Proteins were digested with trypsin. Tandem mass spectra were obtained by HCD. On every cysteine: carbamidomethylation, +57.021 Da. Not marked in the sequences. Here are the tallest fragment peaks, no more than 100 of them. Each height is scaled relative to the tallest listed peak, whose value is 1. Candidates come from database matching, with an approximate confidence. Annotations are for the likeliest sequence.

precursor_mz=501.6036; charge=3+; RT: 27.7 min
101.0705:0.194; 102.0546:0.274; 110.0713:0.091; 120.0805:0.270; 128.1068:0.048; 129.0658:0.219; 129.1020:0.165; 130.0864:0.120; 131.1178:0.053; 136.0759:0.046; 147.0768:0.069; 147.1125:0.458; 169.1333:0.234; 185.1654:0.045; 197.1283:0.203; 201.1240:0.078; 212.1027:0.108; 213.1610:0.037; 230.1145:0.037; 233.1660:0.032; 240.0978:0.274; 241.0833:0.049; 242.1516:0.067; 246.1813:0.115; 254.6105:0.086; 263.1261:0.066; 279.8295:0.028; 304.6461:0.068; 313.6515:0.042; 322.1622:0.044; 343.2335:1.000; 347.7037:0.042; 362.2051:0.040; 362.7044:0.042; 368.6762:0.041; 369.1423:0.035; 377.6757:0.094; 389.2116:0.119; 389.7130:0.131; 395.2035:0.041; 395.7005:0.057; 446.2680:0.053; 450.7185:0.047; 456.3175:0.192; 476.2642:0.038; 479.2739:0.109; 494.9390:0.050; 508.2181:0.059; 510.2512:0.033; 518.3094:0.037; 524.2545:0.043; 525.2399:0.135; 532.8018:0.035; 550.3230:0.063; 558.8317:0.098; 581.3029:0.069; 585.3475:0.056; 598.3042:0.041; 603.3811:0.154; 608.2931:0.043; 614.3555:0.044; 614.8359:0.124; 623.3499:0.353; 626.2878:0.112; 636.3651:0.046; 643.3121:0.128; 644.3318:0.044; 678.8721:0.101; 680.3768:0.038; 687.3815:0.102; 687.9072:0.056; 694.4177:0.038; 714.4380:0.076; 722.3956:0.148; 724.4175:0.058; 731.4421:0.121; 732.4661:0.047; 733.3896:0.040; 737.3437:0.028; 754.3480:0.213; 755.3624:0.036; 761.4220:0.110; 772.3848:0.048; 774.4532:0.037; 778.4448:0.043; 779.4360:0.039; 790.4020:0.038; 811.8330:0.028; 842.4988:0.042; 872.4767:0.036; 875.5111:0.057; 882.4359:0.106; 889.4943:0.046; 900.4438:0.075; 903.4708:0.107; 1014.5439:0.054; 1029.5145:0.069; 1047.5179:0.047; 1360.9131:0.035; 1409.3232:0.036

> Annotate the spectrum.
- immonium Q, 101.0705
- a1, 102.0546
- immonium F, 120.0805
- y1-H2O, 129.1020
- y1-NH3, 130.0864
- y1, 147.1125
- PV-CO internal, 169.1333
- PV internal, 197.1283
- a2, 230.1145
- b2-H2O, 240.0978
- b2-NH3, 241.0833
- y2, 246.1813
- b4-H2O++, 263.1261
- b5-H2O++, 313.6515
- y3, 343.2335
- b3-H2O, 369.1423
- b6-H2O++, 377.6757
- b7++, 450.7185
- y4, 456.3175
- b8++, 524.2545
- b4-H2O, 525.2399
- y9-NH3++, 550.3230
- y9++, 558.8317
- y5, 603.3811
- y10-H2O++, 614.3555
- y10-NH3++, 614.8359
- y10++, 623.3499
- b5-H2O, 626.2878
- y11-NH3++, 678.8721
- y11++, 687.3815
- y6, 731.4421
- b6-H2O, 754.3480

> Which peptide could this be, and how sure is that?
EQERTQQFIPVK
Assignment confidence: confident

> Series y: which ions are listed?
y1, y2, y3, y4, y5, y6, y9, y10 and y11.